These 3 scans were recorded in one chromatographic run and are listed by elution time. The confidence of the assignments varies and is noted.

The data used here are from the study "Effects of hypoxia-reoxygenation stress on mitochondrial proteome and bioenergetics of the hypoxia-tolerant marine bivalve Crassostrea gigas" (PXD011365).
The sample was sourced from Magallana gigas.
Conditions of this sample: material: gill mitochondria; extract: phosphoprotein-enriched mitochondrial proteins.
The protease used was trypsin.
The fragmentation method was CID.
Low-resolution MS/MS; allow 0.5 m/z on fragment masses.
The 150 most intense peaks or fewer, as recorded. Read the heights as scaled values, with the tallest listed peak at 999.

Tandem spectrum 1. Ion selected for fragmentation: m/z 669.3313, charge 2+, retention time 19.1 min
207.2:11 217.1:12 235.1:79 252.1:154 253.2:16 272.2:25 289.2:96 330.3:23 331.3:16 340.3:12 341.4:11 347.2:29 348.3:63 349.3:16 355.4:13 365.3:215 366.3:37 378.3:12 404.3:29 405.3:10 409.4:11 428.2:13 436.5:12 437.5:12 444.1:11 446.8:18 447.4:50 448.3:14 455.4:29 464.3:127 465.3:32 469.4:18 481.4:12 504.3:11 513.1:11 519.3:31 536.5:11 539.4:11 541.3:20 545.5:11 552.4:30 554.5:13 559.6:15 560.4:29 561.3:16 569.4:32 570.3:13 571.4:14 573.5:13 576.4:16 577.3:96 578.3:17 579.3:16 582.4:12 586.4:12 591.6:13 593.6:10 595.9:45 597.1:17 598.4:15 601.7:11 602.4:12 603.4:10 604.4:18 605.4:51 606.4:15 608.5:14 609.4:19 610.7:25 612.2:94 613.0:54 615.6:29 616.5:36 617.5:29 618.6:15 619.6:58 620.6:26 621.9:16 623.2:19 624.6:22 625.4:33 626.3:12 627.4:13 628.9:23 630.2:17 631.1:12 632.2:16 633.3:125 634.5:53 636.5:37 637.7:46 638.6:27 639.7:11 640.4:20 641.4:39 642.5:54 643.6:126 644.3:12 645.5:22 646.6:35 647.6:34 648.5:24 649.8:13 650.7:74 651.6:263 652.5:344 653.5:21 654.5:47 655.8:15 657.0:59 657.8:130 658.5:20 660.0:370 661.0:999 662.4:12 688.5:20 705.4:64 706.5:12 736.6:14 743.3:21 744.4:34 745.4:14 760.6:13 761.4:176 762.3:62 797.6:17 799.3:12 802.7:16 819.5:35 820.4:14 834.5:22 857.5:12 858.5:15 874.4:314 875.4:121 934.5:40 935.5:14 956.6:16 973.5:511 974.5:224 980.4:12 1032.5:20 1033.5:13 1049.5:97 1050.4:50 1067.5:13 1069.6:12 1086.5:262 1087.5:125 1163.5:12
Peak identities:
- y2, 289.2
- y3, 404.3
- y4, 519.3
- y5, 633.3
- y6, 761.4
- y7, 874.4
- y8, 973.5
- y9, 1086.5
- y10(2+), 612.2
- b2, 252.1
- b3, 365.3
- b4, 464.3
- b5, 577.3
- b6, 705.4
- b7, 819.5
- b8, 934.5
- b9, 1049.5
- y2-NH3, 272.2
- y6-H2O, 743.3
- y6-NH3, 744.4
- b2-NH3, 235.1
- b3-H2O, 347.2
- b3-NH3, 348.3
- b4-NH3, 447.4
- b5-NH3, 560.4
- b6-NH3, 688.5
- b9-NH3, 1032.5
- prec-H2O(2+), 660.0
- b3+i, 366.3
- y3+i, 405.3
- b4-NH3+i, 448.3
- b4+i, 465.3
- b5+i, 578.3
- y5+i, 634.5
- b6+i, 706.5
- y6-NH3+i, 745.4
- y6+i, 762.3
- b7+i, 820.4
- y7+i, 875.4
- b8+i, 935.5
- y8+i, 974.5
- b9-NH3+i, 1033.5
- b9+i, 1050.4
- y9+i, 1087.5
Best match: NHIVIQNDN[Deamidated]NR
How sure: confident, 99%

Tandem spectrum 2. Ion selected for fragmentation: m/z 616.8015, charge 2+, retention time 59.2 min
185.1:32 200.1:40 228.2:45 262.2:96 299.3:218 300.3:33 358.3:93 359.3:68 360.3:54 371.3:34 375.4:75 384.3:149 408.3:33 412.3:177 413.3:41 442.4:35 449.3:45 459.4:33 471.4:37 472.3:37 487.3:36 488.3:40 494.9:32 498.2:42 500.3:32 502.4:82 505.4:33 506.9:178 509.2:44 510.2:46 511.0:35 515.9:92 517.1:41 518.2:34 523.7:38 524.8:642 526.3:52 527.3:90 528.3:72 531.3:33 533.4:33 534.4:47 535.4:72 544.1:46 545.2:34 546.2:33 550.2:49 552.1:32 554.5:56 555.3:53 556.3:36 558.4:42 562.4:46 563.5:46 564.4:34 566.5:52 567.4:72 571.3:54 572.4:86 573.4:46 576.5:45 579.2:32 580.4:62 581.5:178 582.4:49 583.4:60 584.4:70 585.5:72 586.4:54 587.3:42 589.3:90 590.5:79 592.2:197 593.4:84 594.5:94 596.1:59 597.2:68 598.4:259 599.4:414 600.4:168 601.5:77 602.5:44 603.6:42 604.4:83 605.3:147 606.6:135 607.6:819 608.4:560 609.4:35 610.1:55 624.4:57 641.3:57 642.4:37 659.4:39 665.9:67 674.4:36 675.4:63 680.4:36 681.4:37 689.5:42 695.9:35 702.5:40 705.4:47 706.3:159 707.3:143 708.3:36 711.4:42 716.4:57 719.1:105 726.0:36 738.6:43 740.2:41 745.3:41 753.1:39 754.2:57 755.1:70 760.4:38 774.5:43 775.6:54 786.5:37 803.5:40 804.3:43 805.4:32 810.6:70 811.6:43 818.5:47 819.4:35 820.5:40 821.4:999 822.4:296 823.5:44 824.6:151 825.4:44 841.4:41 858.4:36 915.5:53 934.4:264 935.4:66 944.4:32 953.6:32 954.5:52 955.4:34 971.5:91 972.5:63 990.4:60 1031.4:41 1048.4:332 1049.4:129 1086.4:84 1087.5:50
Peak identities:
- y2, 262.2
- y3, 375.4
- y4, 535.4
- y5, 592.2
- y7, 821.4
- y8, 934.4
- y9, 1048.4
- y9(2+), 524.8
- y10(2+), 581.5
- b2, 185.1
- b3, 299.3
- b4, 412.3
- b5, 526.3
- b6, 641.3
- b8, 858.4
- b9, 971.5
- b10, 1086.4
- y3-NH3, 358.3
- b7-H2O, 680.4
- a4, 384.3
- prec-H2O(2+), 607.6
- b4+i, 413.3
- y5+i, 593.4
- y7+i, 822.4
- y8+i, 935.4
- b9+i, 972.5
- y9+i, 1049.4
- b10+i, 1087.5
Best match: ALNINN[Deamidated]GC[Carbamidomethyl]LDK
How sure: likely, 70%
Alternatives: ALNIN[Deamidated]NGC[Carbamidomethyl]LDK [unlikely, 30%]
The peaks do not settle the modification site.

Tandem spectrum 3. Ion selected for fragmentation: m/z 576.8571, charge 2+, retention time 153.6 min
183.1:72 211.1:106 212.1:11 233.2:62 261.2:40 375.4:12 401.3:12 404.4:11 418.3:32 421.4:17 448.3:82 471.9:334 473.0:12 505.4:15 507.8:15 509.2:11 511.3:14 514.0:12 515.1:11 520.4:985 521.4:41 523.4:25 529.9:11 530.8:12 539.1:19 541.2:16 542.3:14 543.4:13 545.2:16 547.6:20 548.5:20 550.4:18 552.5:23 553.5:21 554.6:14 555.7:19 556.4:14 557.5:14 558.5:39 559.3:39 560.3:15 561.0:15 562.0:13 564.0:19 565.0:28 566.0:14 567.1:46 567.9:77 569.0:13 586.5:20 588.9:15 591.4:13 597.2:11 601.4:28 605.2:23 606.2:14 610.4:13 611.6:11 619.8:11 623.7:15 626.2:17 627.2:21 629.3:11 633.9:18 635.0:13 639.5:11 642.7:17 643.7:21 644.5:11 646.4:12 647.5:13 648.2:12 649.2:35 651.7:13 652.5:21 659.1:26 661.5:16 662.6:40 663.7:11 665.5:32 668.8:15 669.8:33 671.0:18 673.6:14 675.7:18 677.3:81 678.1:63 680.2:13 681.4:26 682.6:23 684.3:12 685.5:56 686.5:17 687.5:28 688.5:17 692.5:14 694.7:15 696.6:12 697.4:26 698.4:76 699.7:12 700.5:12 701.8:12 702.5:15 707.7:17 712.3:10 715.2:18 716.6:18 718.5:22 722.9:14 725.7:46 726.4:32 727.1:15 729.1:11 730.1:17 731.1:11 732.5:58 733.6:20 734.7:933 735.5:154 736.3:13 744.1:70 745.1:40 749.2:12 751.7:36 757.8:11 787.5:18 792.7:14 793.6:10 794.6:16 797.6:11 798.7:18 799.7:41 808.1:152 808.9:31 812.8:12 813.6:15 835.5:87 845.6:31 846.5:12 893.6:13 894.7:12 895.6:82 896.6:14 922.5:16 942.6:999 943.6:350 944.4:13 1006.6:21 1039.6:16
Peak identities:
- y5, 601.4
- y6, 732.5
- y7, 845.6
- y8, 942.6
- y8(2+), 471.9
- y9(2+), 520.4
- b2, 211.1
- b5, 552.5
- b6, 681.4
- b9, 1006.6
- a2, 183.1
- y6+i, 733.6
- y7+i, 846.5
- y8+i, 943.6
Best match: LPPLMEIVLK
How sure: confident, 99%